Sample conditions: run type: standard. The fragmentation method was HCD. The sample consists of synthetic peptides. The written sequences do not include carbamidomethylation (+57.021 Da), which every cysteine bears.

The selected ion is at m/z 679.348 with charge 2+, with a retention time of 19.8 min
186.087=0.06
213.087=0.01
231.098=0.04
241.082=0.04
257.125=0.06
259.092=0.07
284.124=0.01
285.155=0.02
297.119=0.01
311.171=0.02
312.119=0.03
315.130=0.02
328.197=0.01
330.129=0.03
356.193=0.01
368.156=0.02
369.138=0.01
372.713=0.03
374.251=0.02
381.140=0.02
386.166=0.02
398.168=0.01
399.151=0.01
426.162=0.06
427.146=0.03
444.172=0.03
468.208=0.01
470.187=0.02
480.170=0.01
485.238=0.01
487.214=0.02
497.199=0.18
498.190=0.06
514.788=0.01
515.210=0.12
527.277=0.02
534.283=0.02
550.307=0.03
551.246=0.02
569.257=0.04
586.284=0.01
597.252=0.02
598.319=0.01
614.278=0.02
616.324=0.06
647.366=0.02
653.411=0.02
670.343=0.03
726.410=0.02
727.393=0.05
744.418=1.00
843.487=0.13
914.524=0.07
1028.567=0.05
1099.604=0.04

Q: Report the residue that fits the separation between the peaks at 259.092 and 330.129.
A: It works out to 71.037, which fits alanine (A) (residue mass 71.037).

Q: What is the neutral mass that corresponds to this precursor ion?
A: Computed: 1356.681 Da. Method: (m/z − 1.00728) × 2.

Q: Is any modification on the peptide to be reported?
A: Modifications to report: none.

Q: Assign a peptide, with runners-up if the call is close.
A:
#1 EEANAVPLCRAK 99%

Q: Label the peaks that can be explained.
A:
y3	374.251
y4	534.283
y5	647.366
y6	744.418
y6++	372.713
y7	843.487
y8	914.524
y9	1028.567
y9++	514.788
y10	1099.604
y10++	550.307
b2	259.092
b3	330.129
b4	444.172
b5	515.210
b6	614.278
y6-NH3	727.393
b2-H2O	241.082
b3-H2O	312.119
b4-H2O	426.162
b4-NH3	427.146
b5-H2O	497.199
b6-NH3	597.252
a2	231.098
a5	487.214
a6	586.284
prec-H2O++	670.343
internal-AN	186.087
internal-ANA	257.125
internal-NAV	285.155
internal-EAN-H2O	297.119
internal-EAN	315.130
internal-ANAV	356.193
internal-EANA	386.166
internal-PLCR	527.277